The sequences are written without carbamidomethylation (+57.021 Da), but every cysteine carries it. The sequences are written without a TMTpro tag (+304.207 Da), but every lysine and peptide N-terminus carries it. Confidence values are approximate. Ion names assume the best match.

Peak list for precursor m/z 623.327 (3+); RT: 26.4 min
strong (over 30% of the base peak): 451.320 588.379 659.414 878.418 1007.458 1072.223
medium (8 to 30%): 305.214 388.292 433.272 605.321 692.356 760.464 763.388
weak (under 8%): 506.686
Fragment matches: y1 at 451.320 | y2 at 588.379 | b6 at 878.418 | b7 at 1007.458 | y3 at 659.414 | b5 at 763.388 | b3 at 605.321 | y4 at 760.464 | b1 at 433.272 | intact tag at 305.214 | b4 at 692.356
Candidate: QGDSADETTAHK
Confidence in the match: confident, 99%
Runners-up: n/a
Mods: only the fixed ones
Formula: C65[13C]14H128N18[15N]4O29
Share of listed intensity explained: 89%
Bonds covered: 10 of 11
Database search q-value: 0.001
Source protein: CKLF-like MARVEL transmembrane domain-containing protein 3 (CMTM3, Q96MX0)
Protein positions: 160-171
Order taken from the database: G2-D3

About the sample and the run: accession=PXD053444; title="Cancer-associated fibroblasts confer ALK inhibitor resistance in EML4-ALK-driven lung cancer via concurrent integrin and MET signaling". Sample species: Homo sapiens. Experimental condition: run type: fraction series; extract: whole proteome (no phospho-enrichment); tmt channels: vehicle (DMSO) or ALK inhibitor (AL1), monoculture or coculture with fibroblasts, 4 replicates each; fraction: 05. Peptides were generated by digestion with trypsin. The spectra were recorded on Q Exactive.